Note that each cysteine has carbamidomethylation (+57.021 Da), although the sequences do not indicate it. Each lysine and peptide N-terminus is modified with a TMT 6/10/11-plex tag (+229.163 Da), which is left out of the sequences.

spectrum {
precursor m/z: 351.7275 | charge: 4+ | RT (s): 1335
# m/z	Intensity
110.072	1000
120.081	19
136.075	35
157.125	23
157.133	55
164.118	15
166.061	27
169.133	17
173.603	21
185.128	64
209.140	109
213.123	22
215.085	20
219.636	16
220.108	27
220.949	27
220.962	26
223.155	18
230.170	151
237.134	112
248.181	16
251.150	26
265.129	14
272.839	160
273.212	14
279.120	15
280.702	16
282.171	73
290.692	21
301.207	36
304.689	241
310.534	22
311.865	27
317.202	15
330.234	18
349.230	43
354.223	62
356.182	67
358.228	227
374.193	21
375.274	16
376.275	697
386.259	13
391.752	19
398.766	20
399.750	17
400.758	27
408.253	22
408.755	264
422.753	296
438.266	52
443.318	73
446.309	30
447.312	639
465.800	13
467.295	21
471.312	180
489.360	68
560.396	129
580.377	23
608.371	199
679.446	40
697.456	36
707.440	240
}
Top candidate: AGIHVHLAK - almost certain
Calculated mass: 1402.8814 Da
Mass error: -0.4 ppm
Backbone bonds with an ion: 8 of 8
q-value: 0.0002
Order not fixed by the main ion series: none
Marked peaks: 110.07 is imm H, 157.13 is internal LA-CO, 185.13 is internal LA, 209.14 is internal HV-CO, 223.16 is internal IH-CO, 230.17 is tag ion, 237.13 is internal HV, 251.15 is internal IH, 273.21 is a1+, 280.70 is y3++, 282.17 is b6+++, 301.21 is b1+, 304.69 is b4++, 311.87 is y6+++, 330.23 is a2+, 349.23 is y4++, 354.22 is b5++, 358.23 is b2+, 374.19 is internal HVH, 376.28 is y1+, 398.77 is y5++, 422.75 is b6++, 443.32 is a3+, 447.31 is y2+, 467.30 is y6++, 471.31 is b3+, 560.40 is y3+, 580.38 is a4+, 608.37 is b4+, 679.45 is y4-H2O+, 697.46 is y4+, 707.44 is b5+

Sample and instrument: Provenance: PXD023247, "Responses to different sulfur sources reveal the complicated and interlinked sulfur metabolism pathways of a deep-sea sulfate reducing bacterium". This one is from Oceanidesulfovibrio marinus. Experimental condition: run type: fraction series; strain: CS1; material: cells. The peptides result from digestion with trypsin. Data were collected with HCD fragmentation on Q Exactive Plus.